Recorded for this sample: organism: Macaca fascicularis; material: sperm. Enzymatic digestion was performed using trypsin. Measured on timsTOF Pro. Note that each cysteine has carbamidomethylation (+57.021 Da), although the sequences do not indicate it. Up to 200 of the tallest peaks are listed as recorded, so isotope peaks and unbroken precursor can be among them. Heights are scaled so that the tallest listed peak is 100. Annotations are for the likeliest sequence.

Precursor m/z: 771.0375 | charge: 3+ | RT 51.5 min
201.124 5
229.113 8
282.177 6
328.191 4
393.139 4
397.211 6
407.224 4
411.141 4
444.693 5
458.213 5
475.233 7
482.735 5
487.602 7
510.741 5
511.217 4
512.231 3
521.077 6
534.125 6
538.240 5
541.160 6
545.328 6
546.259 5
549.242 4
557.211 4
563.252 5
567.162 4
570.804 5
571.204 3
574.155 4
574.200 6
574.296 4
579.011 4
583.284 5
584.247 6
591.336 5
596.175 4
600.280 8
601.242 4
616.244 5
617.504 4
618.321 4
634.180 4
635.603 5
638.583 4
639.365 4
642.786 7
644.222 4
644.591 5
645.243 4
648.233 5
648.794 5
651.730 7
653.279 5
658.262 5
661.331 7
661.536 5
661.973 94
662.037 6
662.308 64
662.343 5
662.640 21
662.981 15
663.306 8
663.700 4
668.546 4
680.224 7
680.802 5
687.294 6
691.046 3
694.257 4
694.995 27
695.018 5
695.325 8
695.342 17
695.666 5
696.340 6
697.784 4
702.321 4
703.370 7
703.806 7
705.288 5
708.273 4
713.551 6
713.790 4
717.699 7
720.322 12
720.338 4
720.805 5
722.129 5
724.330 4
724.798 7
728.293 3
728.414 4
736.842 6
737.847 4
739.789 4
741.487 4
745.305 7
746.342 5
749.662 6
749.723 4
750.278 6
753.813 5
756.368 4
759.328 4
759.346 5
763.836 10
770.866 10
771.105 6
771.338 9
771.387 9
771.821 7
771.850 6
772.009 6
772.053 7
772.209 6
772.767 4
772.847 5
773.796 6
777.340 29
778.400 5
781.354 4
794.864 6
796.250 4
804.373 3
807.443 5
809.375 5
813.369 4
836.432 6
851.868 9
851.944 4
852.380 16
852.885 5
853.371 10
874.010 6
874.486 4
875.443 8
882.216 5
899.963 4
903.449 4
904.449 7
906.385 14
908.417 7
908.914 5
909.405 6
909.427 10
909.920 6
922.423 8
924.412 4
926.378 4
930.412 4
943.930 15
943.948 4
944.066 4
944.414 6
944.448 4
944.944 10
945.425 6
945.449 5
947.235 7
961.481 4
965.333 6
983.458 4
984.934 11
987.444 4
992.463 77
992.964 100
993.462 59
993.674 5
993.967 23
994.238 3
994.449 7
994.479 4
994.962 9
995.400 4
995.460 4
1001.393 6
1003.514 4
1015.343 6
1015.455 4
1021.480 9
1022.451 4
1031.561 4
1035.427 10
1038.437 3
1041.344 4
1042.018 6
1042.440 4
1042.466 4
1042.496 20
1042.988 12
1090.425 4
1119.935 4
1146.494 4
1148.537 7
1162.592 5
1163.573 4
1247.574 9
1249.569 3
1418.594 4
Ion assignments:
475.23  y3
574.30  y4
661.33  y5
922.42  y7
1021.48  y8
736.84  y12²⁺
851.87  y14²⁺
908.42  y15²⁺
943.93  y16²⁺
992.46  y17²⁺
661.97  y17³⁺
1042.02  y18²⁺
695.00  y18³⁺
229.11  b2
695.34  b13²⁺
458.21  y3-NH3
983.46  y17-H2O²⁺
407.22  b4-H2O
591.34  b6-H2O
201.12  a2
662.31  y17³⁺ isotope
662.64  y17³⁺ 2nd isotope
695.33  y18³⁺ isotope
695.67  y18³⁺ 2nd isotope
908.91  y15²⁺ isotope
992.96  y17²⁺ isotope
993.46  y17²⁺ 2nd isotope
993.97  y17²⁺ 3rd isotope
Proposed sequence: EVVPALDDLNSHVTCSVYHR
Match confidence: 0.90
Modified residues: only the fixed ones
Elemental formula: C99H155N29O33S
Precursor mass error: -6.7 ppm
Explained intensity: 38%
Observed mass: 2310.091 Da